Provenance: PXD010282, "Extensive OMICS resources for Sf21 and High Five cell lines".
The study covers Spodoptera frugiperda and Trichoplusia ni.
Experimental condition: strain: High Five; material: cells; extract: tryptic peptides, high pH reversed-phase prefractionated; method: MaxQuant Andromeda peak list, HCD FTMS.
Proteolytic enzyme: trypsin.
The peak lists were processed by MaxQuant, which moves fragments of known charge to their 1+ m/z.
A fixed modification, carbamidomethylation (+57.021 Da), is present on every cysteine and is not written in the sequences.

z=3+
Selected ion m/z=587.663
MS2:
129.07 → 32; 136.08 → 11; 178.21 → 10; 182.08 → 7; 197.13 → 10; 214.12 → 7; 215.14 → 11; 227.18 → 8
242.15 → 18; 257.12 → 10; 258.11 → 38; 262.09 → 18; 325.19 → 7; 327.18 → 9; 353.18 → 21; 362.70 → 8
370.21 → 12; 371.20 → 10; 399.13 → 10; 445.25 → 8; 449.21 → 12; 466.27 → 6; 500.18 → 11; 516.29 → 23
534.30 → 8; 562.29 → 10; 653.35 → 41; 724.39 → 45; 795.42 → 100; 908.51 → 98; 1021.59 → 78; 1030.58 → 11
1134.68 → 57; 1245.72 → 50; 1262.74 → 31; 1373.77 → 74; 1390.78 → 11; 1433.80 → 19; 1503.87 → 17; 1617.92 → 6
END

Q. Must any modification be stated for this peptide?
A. No, none.

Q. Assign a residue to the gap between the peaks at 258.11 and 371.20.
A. Observed 113.09, residue mass 113.08, matched to leucine or isoleucine (L/I).

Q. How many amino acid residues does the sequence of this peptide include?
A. Peptide length = 17 residues.

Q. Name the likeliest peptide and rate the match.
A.
#1 GAELQQLLLAAHAQAAR | secure

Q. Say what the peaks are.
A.
129.07,b2
227.18,int LL
242.15,int LQ
257.12,int QQ
258.11,b3
327.18,y6(2+)
353.18,b4-H2O
362.70,y7(2+)
370.21,int LQQ
371.20,b4
445.25,y4
516.29,y5
653.35,y6
724.39,y7
795.42,y8
908.51,y9
1021.59,y10
1134.68,y11
1245.72,y12-NH3
1262.74,y12
1373.77,y13-NH3
1390.78,y13
1503.87,y14